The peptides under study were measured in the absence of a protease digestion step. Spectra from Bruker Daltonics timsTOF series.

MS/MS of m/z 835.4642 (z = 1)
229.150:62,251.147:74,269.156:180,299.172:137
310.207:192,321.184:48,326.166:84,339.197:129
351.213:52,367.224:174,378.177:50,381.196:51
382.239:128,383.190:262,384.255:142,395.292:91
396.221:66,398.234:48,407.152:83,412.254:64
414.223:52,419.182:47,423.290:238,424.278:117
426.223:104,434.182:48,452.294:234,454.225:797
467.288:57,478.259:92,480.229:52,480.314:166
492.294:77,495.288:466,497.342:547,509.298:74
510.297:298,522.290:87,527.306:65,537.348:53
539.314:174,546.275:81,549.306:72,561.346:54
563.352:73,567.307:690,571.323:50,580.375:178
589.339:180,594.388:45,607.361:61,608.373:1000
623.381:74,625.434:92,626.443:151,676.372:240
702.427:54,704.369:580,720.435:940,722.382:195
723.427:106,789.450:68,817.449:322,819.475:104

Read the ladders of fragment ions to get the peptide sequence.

Precursor at m/z 835.4642 and 1+, hence neutral mass 834.457 Da.

From a start of water plus a proton (19.018), the y ions read from the C-terminal end:
y2 269.156: +250.138 = a gap (could be H + L/I, in either order)
y3 382.239: +113.083 = L/I
y ion 510.297: +128.058 = a gap (could be Q, or A + G, in either order)
y ion 623.381: +113.084 = L/I
y ion 720.435: +97.054 = P
From the final y ion to the full peptide (MH+): 115.03 = D

b series, read from the N-terminus, beginning at a proton (1.007):
b ion 326.166: +325.159 = a stretch that the mass alone does not identify
b ion 383.190: +57.024 = G
b ion 454.225: +71.035 = A
b ion 567.307: +113.082 = L/I
b ion 704.369: +137.062 = H
Going from the last b ion to the whole peptide (MH+ minus water): 113.08 = L/I

The spectrum is assigned to DPLGAIHL, calculated mass 834.460 Da. The mass differences alone cannot distinguish L from I.

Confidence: high
Fragment matches:
y2: 269.156
y3: 382.239
y5: 510.297
y6: 623.381
y7: 720.435
b3: 326.166
b4: 383.190
b5: 454.225
b6: 567.307
b7: 704.369
y2-H2O: 251.147
b6-H2O: 549.306
a5: 426.223
a6: 539.314
a7: 676.372
precursor-H2O: 817.449
int. PLGA: 339.197
int. PLGAIH: 589.339